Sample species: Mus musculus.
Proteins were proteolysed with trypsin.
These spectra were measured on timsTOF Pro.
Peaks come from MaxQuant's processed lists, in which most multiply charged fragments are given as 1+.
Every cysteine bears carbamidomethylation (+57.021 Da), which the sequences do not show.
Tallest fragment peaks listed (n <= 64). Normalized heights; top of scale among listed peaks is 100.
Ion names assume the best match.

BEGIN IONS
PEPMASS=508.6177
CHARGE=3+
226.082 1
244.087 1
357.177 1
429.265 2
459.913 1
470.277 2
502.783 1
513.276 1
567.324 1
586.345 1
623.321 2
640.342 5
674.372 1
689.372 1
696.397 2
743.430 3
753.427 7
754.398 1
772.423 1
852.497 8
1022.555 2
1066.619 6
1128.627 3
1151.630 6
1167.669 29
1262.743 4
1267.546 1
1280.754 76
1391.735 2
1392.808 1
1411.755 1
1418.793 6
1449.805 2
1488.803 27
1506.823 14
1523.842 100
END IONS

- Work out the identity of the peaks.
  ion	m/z
y5	640.342
y6 +L	753.427
y7 +V	852.497
y8 +K(+86.04)	1066.619
y9 +T	1167.669
y10 +L	1280.754
y11^3 +Q	470.277
b3 +DQL	357.177
b11^2	689.372
y5-NH3	623.321
y10-H2O	1262.743
y11-NH3^2	696.397
b2-H2O	226.082
b6-NH3	754.398
precursor	1523.842

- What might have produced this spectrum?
  * DQLTK(+86.04)VLQEHVK | fairly high